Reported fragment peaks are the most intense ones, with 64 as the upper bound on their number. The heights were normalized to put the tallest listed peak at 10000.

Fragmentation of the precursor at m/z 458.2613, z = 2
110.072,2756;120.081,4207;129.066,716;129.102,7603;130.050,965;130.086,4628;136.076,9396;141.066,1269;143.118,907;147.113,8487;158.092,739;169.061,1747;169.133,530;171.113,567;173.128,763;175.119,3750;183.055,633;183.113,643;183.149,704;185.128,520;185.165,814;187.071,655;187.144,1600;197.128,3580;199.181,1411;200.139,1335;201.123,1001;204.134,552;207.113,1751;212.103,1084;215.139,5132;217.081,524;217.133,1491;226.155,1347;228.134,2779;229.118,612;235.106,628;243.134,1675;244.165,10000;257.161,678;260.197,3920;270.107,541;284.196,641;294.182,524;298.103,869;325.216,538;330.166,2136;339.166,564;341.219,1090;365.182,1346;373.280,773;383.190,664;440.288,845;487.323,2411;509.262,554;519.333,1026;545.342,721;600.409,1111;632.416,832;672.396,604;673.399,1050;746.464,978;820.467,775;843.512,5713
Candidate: EGEINILK
Match confidence: near certain
Monoisotopic mass: 914.5073 Da | Matched intensity: 36% | Measured neutral mass: 914.508 Da | Order not shown by the fragments: E1-G2
Marked peaks:
110.072,2756 "?";120.081,4207 "?";129.066,716 "?";129.102,7603 "y1-H2O+";130.050,965 "?";130.086,4628 "y1-NH3+";136.076,9396 "?";141.066,1269 "?";143.118,907 "?";147.113,8487 "y1+";158.092,739 "?";169.061,1747 "b2-H2O+";169.133,530 "?";171.113,567 "?";173.128,763 "?";175.119,3750 "?";183.055,633 "?";183.113,643 "?";183.149,704 "?";185.128,520 "?";185.165,814 "?";187.071,655 "b2+";187.144,1600 "?";197.128,3580 "?";199.181,1411 "?";200.139,1335 "?";201.123,1001 "?";204.134,552 "?";207.113,1751 "?";212.103,1084 "?";215.139,5132 "?";217.081,524 "?";217.133,1491 "?";226.155,1347 "?";228.134,2779 "?";229.118,612 "?";235.106,628 "?";243.134,1675 "?";244.165,10000 "y4++";257.161,678 "?";260.197,3920 "y2+";270.107,541 "?";284.196,641 "?";294.182,524 "?";298.103,869 "b3-H2O+";325.216,538 "?";330.166,2136 "?";339.166,564 "?";341.219,1090 "internal INI";365.182,1346 "?";373.280,773 "y3+";383.190,664 "?";440.288,845 "?";487.323,2411 "y4+";509.262,554 "?";519.333,1026 "?";545.342,721 "?";600.409,1111 "y5+";632.416,832 "?";672.396,604 "?";673.399,1050 "?";746.464,978 "?";820.467,775 "?";843.512,5713 "?"

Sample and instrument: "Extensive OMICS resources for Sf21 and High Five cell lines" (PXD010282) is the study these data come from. The study's record names Spodoptera frugiperda and Trichoplusia ni. The sample: strain: Sf21; material: cells; extract: tryptic peptides, high pH reversed-phase prefractionated; method: MaxQuant Andromeda peak list, HCD FTMS. Digested with trypsin. Multiply charged fragments may be listed at their singly charged m/z, since the data were charge-deconvoluted.